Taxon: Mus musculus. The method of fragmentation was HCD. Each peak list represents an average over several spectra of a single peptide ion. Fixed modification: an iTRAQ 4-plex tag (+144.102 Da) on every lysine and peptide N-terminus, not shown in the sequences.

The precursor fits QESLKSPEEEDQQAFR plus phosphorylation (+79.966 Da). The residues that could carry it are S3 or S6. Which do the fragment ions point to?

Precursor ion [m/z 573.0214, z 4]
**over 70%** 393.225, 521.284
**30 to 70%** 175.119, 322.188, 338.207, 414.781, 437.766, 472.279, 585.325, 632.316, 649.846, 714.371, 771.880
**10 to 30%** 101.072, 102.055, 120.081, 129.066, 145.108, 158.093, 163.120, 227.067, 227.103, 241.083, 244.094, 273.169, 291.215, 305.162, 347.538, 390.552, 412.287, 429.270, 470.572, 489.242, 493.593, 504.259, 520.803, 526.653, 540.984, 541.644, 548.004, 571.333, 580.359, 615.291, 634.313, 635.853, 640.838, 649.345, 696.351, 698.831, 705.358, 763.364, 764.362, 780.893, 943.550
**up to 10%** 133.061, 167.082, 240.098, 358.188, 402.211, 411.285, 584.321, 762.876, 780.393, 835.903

When tested against b5++ at 437.766 and b3 at 489.242, the placement at S6 holds and the placement at S3 does not. Result: site S6, QESLKS(ph)PEEEDQQAFR.

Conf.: very high
Ion assignments: 101.072: imm Q, 102.055: imm E, 120.081: imm F, 145.108: intact tag, 158.093: y1-NH3, 175.119: y1, 227.103: internal PE, 244.094: internal DQ, 273.169: b1, 305.162: y2-NH3, 322.188: y2, 393.225: y3, 402.211: b2, 437.766: b5++, 472.279: b6-H3PO4++, 489.242: b3, 504.259: y4-NH3, 520.803: b7-H3PO4++, 521.284: y4, 584.321: b4-H2O, 585.325: b8-H3PO4++, 632.316: y5-NH3, 634.313: b8++, 649.345: y5, 649.846: b9-H3PO4++, 698.831: b9++, 714.371: b10-H3PO4++, 764.362: y6, 771.880: b11-H3PO4++, 835.903: b12-H3PO4++, 943.550: b6-H3PO4